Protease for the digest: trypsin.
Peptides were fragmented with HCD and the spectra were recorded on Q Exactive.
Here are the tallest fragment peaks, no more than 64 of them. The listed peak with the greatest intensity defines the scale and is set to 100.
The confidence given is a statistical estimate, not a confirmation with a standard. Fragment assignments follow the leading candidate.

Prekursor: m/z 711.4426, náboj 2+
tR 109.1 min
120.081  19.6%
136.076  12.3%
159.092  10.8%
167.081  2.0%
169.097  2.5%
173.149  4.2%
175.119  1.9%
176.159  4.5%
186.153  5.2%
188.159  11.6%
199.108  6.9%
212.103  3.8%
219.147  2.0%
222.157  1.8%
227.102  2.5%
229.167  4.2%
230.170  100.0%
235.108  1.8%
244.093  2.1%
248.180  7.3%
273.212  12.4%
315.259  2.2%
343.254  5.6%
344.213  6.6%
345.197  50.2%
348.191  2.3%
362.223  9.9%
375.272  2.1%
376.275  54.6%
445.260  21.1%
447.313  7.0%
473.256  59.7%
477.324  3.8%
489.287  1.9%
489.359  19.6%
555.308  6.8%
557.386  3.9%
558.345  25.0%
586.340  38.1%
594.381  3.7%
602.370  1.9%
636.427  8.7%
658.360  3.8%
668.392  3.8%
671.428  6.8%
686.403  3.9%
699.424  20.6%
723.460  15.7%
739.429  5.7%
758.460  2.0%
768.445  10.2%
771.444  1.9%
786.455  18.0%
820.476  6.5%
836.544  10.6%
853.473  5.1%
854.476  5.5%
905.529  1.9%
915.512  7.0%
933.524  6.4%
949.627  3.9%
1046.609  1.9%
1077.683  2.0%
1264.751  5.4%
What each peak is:
m/z 376.275: y(1)
m/z 489.359: y(2)
m/z 636.427: y(3)
m/z 723.460: y(4)
m/z 836.544: y(5)
m/z 949.627: y(6)
m/z 1077.683: y(7)
m/z 345.197: b(1)
m/z 473.256: b(2)
m/z 586.340: b(3)
m/z 699.424: b(4)
m/z 786.455: b(5)
m/z 933.524: b(6)
m/z 1046.609: b(7)
m/z 768.445: b(5)-18
m/z 915.512: b(6)-18
m/z 445.260: a(2)
m/z 558.345: a(3)
m/z 671.428: a(4)
m/z 758.460: a(5)
m/z 905.529: a(6)
m/z 235.108: SF internal
m/z 348.191: LSF internal
m/z 120.081: Imm-F
m/z 230.170: whole tag
Candidates:
1. (+229.16)-DQILSFLK(+229.16), 99%
Modifications: a TMT 6/10/11-plex tag on the N-terminus and a TMT 6/10/11-plex tag on K8; Molecular formula: C61[13C]8H114N12[15N]2O17; Monoisotopic mass: 1420.8695 Da; Precursor mass error: +0.8 ppm; Cleavages seen: 7 of 7; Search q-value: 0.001; Neutral mass: 1420.871 Da